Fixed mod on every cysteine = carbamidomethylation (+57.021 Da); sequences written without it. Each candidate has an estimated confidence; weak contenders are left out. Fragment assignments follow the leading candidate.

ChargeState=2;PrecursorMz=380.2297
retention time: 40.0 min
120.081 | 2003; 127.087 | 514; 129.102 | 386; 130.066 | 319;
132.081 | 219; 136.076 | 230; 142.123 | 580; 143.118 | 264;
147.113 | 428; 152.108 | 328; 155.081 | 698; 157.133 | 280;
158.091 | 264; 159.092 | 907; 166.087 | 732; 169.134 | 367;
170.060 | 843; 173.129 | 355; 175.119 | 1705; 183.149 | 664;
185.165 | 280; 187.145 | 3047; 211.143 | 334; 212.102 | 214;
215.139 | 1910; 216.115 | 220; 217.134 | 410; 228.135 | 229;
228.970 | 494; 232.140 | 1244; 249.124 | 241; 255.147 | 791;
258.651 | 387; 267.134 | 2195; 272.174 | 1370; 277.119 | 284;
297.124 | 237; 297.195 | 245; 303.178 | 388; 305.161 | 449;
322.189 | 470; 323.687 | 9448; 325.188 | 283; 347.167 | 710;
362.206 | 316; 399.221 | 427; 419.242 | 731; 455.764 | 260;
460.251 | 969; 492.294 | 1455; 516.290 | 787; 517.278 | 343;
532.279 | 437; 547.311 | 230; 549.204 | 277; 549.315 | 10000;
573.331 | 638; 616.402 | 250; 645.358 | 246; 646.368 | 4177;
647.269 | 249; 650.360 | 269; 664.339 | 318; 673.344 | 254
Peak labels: {"549.315": "y5", "323.687": "y6^2", "646.368": "y6", "120.081": "immonium F", "175.119": "y1", "492.294": "y4", "155.081": "int PG", "183.149": "a2", "127.087": "int PG-CO", "322.189": "y2", "305.161": "y2-NH3", "211.143": "b2", "325.188": "b4", "158.091": "y1-NH3", "297.195": "a4", "228.135": "int GGL", "212.102": "int PGG"}
Call: LPGGLFR (secure)
Modified residues: none | Explained intensity: 55%

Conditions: Experimental condition: organism: Metallosphaera javensis; material: whole cells; treatment: none (host monoculture). Digestion: trypsin. Precursors were fragmented using HCD; instrument: Orbitrap Exploris 480.